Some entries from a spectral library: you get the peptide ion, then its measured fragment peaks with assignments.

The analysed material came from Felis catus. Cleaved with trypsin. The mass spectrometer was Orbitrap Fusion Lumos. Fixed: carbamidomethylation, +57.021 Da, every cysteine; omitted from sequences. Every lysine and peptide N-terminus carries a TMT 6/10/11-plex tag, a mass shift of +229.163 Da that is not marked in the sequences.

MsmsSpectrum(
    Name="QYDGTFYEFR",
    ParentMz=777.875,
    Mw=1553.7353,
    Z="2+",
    mzs=np.array([919.4277, 230.1694, 322.1863, 636.3174, 941.4540, 175.1185, 376.2749, 794.3857, 120.0803, 746.4026, 1400.6204, 1398.6090, 358.2275, 136.0752, 1397.6031, 1233.5576, 1399.6306, 1104.5197, 1197.5017, 1325.5757, 305.1598, 1034.4601, 110.0709, 715.4271, 521.2925, 158.0921, 769.3629, 1401.6536, 766.4025, 330.2340, 1164.9125, 1501.7032, 679.3286, 513.8574, 257.3131, 298.4886, 306.5881, 195.3990, 261.1436, 285.0363, 547.2111, 390.6609, 173.1495, 146.7434, 186.2361, 153.4711, 132.7045, 136.3104, 135.7055, 103.7983, 118.0620, 112.4102, 118.6740]),
    intensities=np.array([1000, 778, 696, 563, 475, 367, 347, 345, 337, 337, 333, 320, 319, 314, 301, 286, 267, 197, 196, 180, 176, 170, 170, 167, 163, 152, 141, 125, 124, 124, 119, 116, 115, 111, 101, 100, 99, 96, 95, 94, 92, 90, 89, 84, 80, 79, 73, 72, 71, 68, 63, 62, 61]),
    label=["y7", "tag ion", "y2", "b3", "b6", "y1", "", "b5", "immonium F", "", "", "", "b1", "immonium Y", "", "b8", "", "b7", "", "", "y2-NH3", "y8", "", "", "b2", "y1-NH3", "precursor-NH3^2", "", "", "a1", "", "", "", "", "", "", "", "", "", "", "", "", "", "", "", "", "", "", "", "", "", "", ""]
)
Chance of being right: 0.99

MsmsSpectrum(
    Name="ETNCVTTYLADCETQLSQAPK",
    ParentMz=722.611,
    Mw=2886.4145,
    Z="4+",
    mzs=np.array([473.3267, 734.3313, 544.3633, 1017.4818, 759.4532, 136.0750, 833.3987, 376.2742, 574.3013, 509.2452, 643.3231, 1035.4932, 237.1669, 500.2402, 367.6693, 672.4210, 371.6987, 590.7777, 296.1674, 934.4476, 322.1652, 872.5363, 417.2034, 467.7275, 1198.5574, 230.1692, 458.7219, 655.3969, 706.3350, 916.4350, 185.0909, 216.0967, 805.4050, 276.0640, 133.0424, 347.1003, 818.3334, 488.1425, 178.2397, 373.1157, 567.7730, 1180.5524, 1000.5925, 290.0792, 405.1052, 1101.6418, 506.1555, 391.1273, 277.1528, 472.3243, 237.1225, 999.4689, 1311.6385, 394.6936, 265.1179, 230.1123, 622.3206, 359.2116, 687.2335, 519.1851, 991.4642, 577.1901, 385.1332, 199.0703]),
    intensities=np.array([1000, 321, 243, 218, 208, 204, 180, 163, 144, 139, 135, 130, 121, 104, 99, 97, 92, 90, 90, 90, 76, 71, 71, 70, 70, 69, 63, 61, 58, 56, 54, 50, 49, 47, 44, 41, 36, 36, 33, 32, 32, 31, 29, 29, 29, 28, 28, 28, 28, 28, 27, 26, 26, 25, 24, 23, 23, 23, 22, 22, 22, 22, 21, 21]),
    label=["y2", "b4", "y3", "b7-H2O", "y5", "immonium Y", "b5", "y1", "b3", "", "", "b7", "y2^2", "", "", "y4", "", "", "", "b6", "", "y6", "", "", "b8", "tag ion", "", "y4-NH3", "a4", "b6-H2O", "", "TN internal", "a5", "DC internal", "immonium C(cam)", "ADC internal", "", "", "", "CET-H2O internal", "", "b8-H2O", "y7", "CE internal", "DCE internal", "y8", "DCET internal", "CET internal", "YL internal", "", "TY-CO internal", "", "b9", "", "TY internal", "TQ internal", "", "b1", "", "CETQ internal", "", "", "", ""]
)
Chance of being right: 0.99

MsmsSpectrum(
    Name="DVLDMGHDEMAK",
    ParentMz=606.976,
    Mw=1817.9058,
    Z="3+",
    mzs=np.array([672.3738, 860.4350, 822.4188, 110.0703, 556.7631, 376.2735, 707.3928, 447.3102, 578.3500, 230.1686, 803.4133, 473.3259, 621.2842, 543.3677, 842.4506, 674.3527, 480.2425, 656.4519, 485.2529, 643.3591, 499.2501, 714.3951, 617.3793, 444.2631, 647.4254, 557.3469, 430.2847, 785.4948, 345.1954, 574.2731, 253.0914, 587.3753, 600.9703, 689.3842, 175.1177, 913.5502, 652.3171, 520.7708, 832.4020, 801.4396, 1055.5201, 195.0861, 489.3578, 474.2916, 401.2246, 773.4227, 802.4122, 831.9001, 395.6903, 416.2692, 626.3671, 539.3357, 686.8036, 622.3286, 136.0746, 547.7583, 590.4055, 944.5060, 586.3381, 859.4244, 1016.5049, 310.1121, 560.3580, 508.7534]),
    intensities=np.array([1000, 890, 733, 695, 612, 572, 493, 475, 457, 360, 338, 313, 312, 289, 266, 232, 231, 222, 180, 156, 145, 141, 139, 137, 132, 128, 126, 125, 123, 122, 102, 102, 93, 88, 87, 82, 82, 78, 76, 76, 75, 74, 72, 70, 66, 65, 63, 63, 62, 61, 61, 61, 59, 58, 57, 57, 55, 54, 53, 52, 49, 49, 49, 48]),
    label=["b4", "b6", "y5", "immonium H", "b8^2", "y1", "y4", "y2", "y3", "tag ion", "b5", "", "b9^2", "", "", "", "y6^2", "", "", "", "b7^2", "", "", "b2", "", "b3", "y2-NH3", "", "b1", "y8^2", "HD internal", "", "precursor-H2O^3", "y4-H2O", "", "", "", "", "", "", "", "GH internal", "", "", "", "", "", "", "", "a2", "", "b3-H2O", "b10^2", "", "", "b8-H2O^2", "", "", "", "", "y7", "GHD internal", "", "y7^2"]
)
Chance of being right: 0.99